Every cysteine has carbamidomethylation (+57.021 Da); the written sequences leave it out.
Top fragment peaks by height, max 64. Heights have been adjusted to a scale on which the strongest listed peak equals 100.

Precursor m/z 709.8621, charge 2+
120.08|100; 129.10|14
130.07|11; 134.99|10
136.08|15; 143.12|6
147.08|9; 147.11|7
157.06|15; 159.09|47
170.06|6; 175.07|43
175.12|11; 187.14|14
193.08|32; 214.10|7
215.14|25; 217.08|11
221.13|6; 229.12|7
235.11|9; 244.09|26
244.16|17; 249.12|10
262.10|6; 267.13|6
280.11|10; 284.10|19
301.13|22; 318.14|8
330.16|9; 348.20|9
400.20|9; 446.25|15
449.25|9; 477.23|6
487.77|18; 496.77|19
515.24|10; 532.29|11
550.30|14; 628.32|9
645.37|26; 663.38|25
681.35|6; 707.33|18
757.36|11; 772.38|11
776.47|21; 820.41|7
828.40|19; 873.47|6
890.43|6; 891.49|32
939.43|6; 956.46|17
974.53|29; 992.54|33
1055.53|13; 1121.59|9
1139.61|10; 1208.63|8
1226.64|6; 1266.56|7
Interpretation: PLHTTIIDTFSSS
Match confidence: 99%
Mods: none; Share of listed intensity explained: 58%; Backbone bonds with an ion: 9 of 12; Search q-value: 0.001; Precursor neutral mass: 1417.710 Da; Termini: one end was not made by the enzyme
Peak annotations: 120.08 -> immonium F; 175.07 -> y2-H2O; 187.14 -> int TI-CO; 193.08 -> y2; 215.14 -> int TI; 221.13 -> int TF-CO; 229.12 -> int ID; 235.11 -> int FS; 249.12 -> int TF; 262.10 -> y3-H2O; 280.11 -> y3; 330.16 -> int IDT; 348.20 -> b3; 446.25 -> b8(2+); 449.25 -> b4; 477.23 -> int IDTF; 487.77 -> b9-H2O(2+); 496.77 -> b9(2+); 532.29 -> b5-H2O; 550.30 -> b5; 645.37 -> b6-H2O; 663.38 -> b6; 776.47 -> b7; 873.47 -> b8-H2O; 891.49 -> b8; 974.53 -> b9-H2O; 992.54 -> b9; 1121.59 -> b10-H2O; 1139.61 -> b10; 1208.63 -> b11-H2O; 1226.64 -> b11

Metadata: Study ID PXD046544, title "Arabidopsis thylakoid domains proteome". Sample from Arabidopsis thaliana. The protein sample was treated with trypsin for digestion. The peptide ions were fragmented by HCD; the mass spectrometer was Q Exactive.